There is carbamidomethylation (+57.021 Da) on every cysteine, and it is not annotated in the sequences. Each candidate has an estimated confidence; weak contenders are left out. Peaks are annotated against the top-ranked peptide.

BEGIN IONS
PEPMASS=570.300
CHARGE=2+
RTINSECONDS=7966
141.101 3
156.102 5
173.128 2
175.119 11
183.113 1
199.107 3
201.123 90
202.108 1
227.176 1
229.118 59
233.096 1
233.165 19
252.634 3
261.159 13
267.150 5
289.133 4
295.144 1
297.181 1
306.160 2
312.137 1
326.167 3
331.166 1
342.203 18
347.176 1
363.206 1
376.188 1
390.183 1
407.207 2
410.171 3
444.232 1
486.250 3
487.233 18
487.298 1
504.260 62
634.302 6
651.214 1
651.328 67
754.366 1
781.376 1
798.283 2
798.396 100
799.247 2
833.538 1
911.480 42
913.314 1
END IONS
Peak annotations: 175.119 = y1+, 199.107 = int(PT), 201.123 = a2+, 227.176 = int(II), 229.118 = b2+, 233.096 = int(TM), 233.165 = int(IF-CO), 252.634 = y4++, 261.159 = int(IF), 267.150 = int(FF-CO), 289.133 = y2-NH3+, 295.144 = int(FF), 306.160 = y2+, 326.167 = y5++, 342.203 = b3+, 390.183 = y3-NH3+, 407.207 = y3+, 486.250 = y4-H2O+, 487.233 = y4-NH3+, 504.260 = y4+, 634.302 = y5-NH3+, 651.328 = y5+, 781.376 = y6-NH3+, 798.396 = y6+, 911.480 = y7+
ID: DIIFFPTMR
Probability: 99%
Chemical formula: C54H82N12O13S
Theoretical neutral mass: 1138.5845 Da
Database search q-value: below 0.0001
Source protein: Lysine--tRNA ligase (lysS, A0A150WCT3)
Observed mass: 1138.585 Da
Order taken from the database: D1-I2

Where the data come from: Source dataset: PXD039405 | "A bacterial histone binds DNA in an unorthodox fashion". The sample: organism: Bdellovibrio bacteriovorus; material: cells; extract: whole cell extract; method: Q Exactive, HCD, 120 min gradient. Peptides were generated by digestion with trypsin. Acquired with HCD fragmentation.